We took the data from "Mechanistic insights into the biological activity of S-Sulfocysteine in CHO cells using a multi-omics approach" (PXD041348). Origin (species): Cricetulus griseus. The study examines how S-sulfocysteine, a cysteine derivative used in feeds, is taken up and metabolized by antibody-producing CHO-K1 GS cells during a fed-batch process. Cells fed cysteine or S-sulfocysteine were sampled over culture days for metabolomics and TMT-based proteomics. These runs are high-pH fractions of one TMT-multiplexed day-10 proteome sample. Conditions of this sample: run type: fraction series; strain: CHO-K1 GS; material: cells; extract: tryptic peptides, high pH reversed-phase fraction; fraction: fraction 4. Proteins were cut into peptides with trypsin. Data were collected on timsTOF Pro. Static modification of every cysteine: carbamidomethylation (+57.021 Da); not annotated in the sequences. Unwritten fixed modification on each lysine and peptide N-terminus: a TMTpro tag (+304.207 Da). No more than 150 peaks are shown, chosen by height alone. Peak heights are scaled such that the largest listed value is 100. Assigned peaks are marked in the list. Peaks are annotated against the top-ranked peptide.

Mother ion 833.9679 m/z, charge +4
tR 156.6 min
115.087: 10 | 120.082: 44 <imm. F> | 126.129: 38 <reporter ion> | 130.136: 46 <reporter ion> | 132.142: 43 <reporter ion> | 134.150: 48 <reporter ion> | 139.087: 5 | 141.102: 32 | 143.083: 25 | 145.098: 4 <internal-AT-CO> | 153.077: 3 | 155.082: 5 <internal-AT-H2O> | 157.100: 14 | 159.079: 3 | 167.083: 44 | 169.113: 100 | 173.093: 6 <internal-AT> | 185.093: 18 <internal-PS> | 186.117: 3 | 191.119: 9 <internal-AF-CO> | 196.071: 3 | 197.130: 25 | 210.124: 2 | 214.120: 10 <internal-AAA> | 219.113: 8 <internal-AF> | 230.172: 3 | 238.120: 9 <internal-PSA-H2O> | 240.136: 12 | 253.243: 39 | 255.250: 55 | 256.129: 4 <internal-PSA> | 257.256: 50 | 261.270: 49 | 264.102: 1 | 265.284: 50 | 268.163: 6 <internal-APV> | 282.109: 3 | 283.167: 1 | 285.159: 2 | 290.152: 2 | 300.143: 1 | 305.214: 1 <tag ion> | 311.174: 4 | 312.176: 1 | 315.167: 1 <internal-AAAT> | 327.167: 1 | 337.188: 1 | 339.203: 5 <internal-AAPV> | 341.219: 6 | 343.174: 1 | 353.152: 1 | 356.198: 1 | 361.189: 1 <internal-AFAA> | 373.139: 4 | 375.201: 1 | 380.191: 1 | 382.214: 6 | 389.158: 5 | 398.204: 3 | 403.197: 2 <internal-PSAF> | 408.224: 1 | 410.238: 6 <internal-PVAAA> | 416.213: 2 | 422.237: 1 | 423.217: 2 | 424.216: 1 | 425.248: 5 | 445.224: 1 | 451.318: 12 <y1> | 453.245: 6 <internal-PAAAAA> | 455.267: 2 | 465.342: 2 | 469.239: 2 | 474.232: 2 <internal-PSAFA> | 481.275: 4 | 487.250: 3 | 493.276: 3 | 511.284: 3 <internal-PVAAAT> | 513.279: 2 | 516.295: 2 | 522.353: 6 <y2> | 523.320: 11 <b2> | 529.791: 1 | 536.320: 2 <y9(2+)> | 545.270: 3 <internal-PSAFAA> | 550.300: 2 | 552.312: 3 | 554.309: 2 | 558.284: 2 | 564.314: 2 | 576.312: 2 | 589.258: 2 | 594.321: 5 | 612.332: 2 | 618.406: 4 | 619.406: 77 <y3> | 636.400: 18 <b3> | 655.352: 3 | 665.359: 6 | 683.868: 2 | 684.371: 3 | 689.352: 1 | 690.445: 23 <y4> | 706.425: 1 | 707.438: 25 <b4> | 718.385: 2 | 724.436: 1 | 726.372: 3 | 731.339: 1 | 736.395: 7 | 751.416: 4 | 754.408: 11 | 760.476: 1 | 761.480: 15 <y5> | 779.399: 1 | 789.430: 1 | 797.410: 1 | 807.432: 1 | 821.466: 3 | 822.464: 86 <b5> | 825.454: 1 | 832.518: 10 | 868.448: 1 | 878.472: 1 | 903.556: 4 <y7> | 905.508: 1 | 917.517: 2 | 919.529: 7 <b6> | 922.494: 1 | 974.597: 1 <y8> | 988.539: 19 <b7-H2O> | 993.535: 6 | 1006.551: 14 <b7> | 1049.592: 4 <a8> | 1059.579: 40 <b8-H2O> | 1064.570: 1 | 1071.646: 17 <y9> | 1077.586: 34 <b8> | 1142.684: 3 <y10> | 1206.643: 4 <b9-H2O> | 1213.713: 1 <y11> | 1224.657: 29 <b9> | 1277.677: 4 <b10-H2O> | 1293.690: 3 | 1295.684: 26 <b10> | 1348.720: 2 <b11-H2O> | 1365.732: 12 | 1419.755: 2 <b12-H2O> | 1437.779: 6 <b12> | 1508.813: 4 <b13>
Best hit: AFLADPSAFAAAAPVAAATTAAPAAAAAPAK [very strong]
Monoisotopic mass: 3331.8426 Da | Precursor mass error: -0.0 ppm | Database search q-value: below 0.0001